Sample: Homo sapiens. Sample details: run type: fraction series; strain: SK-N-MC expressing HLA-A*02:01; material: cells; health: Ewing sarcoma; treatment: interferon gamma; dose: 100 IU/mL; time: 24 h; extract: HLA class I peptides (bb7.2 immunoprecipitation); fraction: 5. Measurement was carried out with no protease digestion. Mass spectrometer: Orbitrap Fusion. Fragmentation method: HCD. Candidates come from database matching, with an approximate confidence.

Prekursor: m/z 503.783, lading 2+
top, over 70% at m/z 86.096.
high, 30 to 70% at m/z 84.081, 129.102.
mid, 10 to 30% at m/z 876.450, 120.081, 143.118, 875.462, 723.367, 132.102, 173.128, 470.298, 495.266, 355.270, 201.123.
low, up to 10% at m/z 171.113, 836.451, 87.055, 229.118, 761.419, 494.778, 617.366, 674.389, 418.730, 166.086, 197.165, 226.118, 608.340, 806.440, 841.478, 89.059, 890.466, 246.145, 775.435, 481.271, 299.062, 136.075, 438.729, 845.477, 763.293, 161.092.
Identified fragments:
84.081: immonium K-NH3
86.096: immonium L/I
87.055: immonium N
132.102: y1+
136.075: immonium Y
143.118: a2+
171.113: b2+
201.123: internal LD-CO
229.118: internal LD
418.730: y7++
494.778: prec-H2O++
495.266: prec-NH3++
608.340: y5+
723.367: y6+
836.451: y7+
875.462: b8+
Possible sequences:
#1 GILDYKNAL (prob. 0.65)
#2 GLIDLSNKF (prob. 0.15)
#3 other (prob. 0.20)
The fragments do not clearly separate these candidates.
Observed mass: 1005.551 Da